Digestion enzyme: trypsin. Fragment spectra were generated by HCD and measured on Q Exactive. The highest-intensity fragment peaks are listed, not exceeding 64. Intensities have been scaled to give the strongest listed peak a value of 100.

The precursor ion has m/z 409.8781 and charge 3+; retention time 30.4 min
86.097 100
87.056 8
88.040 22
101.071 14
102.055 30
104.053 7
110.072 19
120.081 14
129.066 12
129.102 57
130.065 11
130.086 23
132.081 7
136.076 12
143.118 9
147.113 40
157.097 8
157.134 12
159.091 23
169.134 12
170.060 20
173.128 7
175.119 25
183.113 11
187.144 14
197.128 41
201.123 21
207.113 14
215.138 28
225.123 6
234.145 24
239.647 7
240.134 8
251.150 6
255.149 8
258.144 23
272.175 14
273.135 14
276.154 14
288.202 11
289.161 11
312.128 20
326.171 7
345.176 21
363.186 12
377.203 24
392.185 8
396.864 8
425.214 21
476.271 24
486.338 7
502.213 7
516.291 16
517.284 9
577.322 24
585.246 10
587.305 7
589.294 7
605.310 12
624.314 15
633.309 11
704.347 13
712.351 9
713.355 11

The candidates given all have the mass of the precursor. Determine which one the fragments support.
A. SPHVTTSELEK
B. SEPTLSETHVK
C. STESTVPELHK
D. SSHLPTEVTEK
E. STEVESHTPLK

(D)
The b and y ion matches total 3 for A, 1 for B, 1 for C, 7 for D and 1 for E.

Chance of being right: 0.99
Fragment matches: 86.097 (imm L/I) | 102.055 (imm E) | 110.072 (imm H) | 129.102 (y1-H2O+) | 130.086 (y1-NH3+) | 147.113 (y1+) | 258.144 (y2-H2O+) | 276.154 (y2+) | 312.128 (b3+) | 377.203 (y3+) | 425.214 (b4+) | 476.271 (y4+) | 587.305 (y5-H2O+) | 605.310 (y5+)